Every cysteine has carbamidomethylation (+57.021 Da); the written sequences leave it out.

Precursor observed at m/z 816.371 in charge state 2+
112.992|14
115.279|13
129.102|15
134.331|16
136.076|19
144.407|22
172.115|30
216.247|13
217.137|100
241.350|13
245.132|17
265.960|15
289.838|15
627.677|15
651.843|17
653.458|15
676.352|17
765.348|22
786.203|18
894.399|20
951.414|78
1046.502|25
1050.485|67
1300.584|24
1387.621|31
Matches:
#1 MISSYVGENAEFER, 90%
PTMs: none
Chemical formula: C70H106N18O25S
Share of listed intensity explained: 58%
Interpreted peaks:
ion	m/z
imm Y	136.076
a2	217.137
b2	245.132
y6	765.348
y7	894.399
y8	951.414
y9	1050.485
y11	1300.584
y12	1387.621

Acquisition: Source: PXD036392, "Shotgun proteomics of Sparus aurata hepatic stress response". Sample source (organism): Sparus aurata. The digesting enzyme was trypsin. Which instrument? Q Exactive.